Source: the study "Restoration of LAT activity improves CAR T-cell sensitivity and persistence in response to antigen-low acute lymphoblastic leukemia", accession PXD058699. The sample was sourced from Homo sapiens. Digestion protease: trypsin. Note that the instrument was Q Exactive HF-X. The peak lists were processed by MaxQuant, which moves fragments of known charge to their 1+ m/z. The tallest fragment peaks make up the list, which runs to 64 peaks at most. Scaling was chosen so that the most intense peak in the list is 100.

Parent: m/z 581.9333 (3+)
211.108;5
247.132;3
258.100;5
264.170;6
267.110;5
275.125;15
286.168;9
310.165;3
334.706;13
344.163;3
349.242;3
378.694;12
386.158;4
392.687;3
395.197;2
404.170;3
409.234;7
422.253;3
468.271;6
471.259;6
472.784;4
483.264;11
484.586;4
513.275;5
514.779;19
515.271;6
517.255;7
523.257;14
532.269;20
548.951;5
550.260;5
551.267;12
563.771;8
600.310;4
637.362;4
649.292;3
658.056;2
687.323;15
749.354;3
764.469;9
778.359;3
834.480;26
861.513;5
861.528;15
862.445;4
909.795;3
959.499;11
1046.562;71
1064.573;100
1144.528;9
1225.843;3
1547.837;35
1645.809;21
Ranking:
1. HHESIT[Phospho]PPSR[Label:13C(6)]S[Phospho]PTK[Label:2H(4)]	about even, 50%
2. HHES[Phospho]ITPPSR[Label:13C(6)]S[Phospho]PTK[Label:2H(4)]	less likely, 25%
3. HHESIT[Phospho]PPS[Phospho]R[Label:13C(6)]SPTK[Label:2H(4)]	less likely, 10%
Protein: Structure-specific endonuclease subunit SLX4 (SLX4, Q8IY92); Measured neutral mass: 1742.778 Da
What each peak is for the first candidate: [(247.132, "a2"), (275.125, "b2"), (344.163, "b6-H3PO4++"), (349.242, "y3"), (386.158, "b3-H2O"), (392.687, "b7-H3PO4++"), (404.170, "b3"), (649.292, "b11-H3PO4++"), (687.323, "b6-H3PO4"), (764.469, "y7-H3PO4"), (861.513, "y8-H3PO4"), (862.445, "y7"), (959.499, "y8")]